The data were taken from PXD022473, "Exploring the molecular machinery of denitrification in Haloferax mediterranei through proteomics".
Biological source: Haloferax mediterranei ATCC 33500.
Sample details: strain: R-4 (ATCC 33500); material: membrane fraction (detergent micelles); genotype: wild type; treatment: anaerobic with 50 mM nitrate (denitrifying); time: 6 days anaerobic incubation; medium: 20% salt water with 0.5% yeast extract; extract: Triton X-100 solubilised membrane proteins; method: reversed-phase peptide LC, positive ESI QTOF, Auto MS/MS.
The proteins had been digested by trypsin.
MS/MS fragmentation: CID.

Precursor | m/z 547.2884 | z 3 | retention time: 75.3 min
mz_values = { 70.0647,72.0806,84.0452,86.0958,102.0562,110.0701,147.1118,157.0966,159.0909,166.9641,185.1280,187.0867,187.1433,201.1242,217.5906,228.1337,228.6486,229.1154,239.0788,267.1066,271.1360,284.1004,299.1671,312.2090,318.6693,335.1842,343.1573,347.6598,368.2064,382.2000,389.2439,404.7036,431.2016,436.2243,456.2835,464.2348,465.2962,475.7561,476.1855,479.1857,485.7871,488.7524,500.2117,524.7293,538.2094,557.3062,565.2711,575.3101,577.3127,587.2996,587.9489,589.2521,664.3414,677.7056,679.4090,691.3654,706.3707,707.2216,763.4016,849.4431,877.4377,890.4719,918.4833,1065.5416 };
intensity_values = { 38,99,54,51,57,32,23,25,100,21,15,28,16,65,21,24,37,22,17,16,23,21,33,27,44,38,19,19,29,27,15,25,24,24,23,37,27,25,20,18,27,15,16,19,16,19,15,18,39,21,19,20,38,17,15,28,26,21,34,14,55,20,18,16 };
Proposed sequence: DLAHQVVWNIESTK
Estimated probability: 0.99
Mods: none
Elemental formula: C73H114N20O23
Theoretical neutral mass: 1638.8366 Da
Precursor error: +4.1 ppm
Intensity explained: 43%
Organism: Haloferax mediterranei
Measured neutral mass: 1638.843 Da
Order not shown by the fragments: D1-L2, A3-Q5, E11-T13
Peak assignments:
ion	m/z
imm V	72.0806
imm E-H2O	84.0452
imm L/I	86.0958
imm E	102.0562
imm H	110.0701
y1	147.1118
imm W	159.0909
a2	201.1242
b2	229.1154
y4	464.2348
y8 2+	488.7524
b5	565.2711
y5	577.3127
b6	664.3414
y6	691.3654
y12 2+	706.3707
b7	763.4016
y7	877.4377